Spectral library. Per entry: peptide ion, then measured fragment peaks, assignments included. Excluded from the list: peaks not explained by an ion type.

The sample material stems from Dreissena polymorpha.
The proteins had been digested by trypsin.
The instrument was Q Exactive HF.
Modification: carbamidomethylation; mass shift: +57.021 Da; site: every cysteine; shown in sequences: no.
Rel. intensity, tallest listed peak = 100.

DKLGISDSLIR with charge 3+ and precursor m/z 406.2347
<pre>
(86.097,100) (immonium L/I)
(88.040,9) (a1)
(143.117,7) (internal LG-CO)
(158.092,8) (y1-NH3)
(171.113,7) (internal LG)
(173.128,9) (internal IS-CO)
(175.071,4) (internal SD-CO)
(175.119,52) (y1)
(183.113,2) (internal IS-H2O)
(201.124,4) (internal IS)
(203.067,9) (internal SD)
(226.118,11) (b2-H2O)
(244.129,8) (b2)
(271.176,12) (y2-NH3)
(288.203,45) (y2)
(290.097,2) (internal SDS)
(299.205,2) (internal KLG)
(339.202,11) (b3-H2O)
(357.212,4) (b3)
(396.222,3) (b4-H2O)
(401.288,22) (y3)
(414.237,16) (b4)
(488.318,42) (y4)
(527.320,7) (b5)
(585.333,3) (y5-H2O)
(603.347,18) (y5)
(672.366,4) (y6-H2O)
(690.378,9) (y6)
</pre>
Assignment confidence: 99%

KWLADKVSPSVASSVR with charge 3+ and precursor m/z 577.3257
<pre>
(159.092,31) (immonium W)
(175.119,47) (y1)
(298.154,25) (b2-NH3)
(315.167,9) (internal ADK)
(401.722,34) (y8^2+)
(448.246,18) (y4)
(519.290,63) (y5)
(614.333,23) (b5)
(618.358,25) (y6)
(705.388,42) (y7)
(708.382,7) (y14^2+)
(742.422,8) (b6)
(801.437,10) (y15^2+)
(802.443,100) (y8)
(871.473,8) (y9-H2O)
(889.475,100) (y9)
(928.521,7) (b8)
(988.538,34) (y10)
</pre>
Assignment confidence: 99%